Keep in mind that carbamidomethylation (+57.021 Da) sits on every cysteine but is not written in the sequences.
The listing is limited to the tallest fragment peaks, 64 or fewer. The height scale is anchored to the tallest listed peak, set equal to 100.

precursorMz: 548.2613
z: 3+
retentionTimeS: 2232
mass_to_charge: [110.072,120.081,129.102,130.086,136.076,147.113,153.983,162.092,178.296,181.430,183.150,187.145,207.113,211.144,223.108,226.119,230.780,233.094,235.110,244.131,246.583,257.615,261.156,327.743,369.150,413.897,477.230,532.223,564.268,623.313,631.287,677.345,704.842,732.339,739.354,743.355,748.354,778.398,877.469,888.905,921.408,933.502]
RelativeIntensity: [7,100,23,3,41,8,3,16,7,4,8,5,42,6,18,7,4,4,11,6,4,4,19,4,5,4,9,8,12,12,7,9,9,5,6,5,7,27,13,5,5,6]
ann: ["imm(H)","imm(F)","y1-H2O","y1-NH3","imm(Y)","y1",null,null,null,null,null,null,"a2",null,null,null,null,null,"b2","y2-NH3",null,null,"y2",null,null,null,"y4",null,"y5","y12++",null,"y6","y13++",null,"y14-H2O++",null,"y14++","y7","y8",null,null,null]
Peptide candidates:
* FSYSSGHVTLSSENK, probability 0.99
Theoretical neutral mass: 1641.7635 Da; Mass error: -0.8 ppm

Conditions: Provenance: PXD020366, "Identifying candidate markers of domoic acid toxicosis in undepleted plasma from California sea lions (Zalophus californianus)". The sample was obtained from Zalophus californianus. Plasma diluted, reduced (DTT), alkylated (chloroacetamide), LysC/trypsin digested, C18 spin-column cleanup; nanoLC C18 65 min gradient on Orbitrap Fusion Lumos, positive mode, data-dependent HCD, high-resolution MS1 and MS2, label-free MS1 quantification. Sample details: material: plasma, undepleted. Peptides were produced with trypsin as the protease. The measurements were made on Orbitrap Fusion Lumos.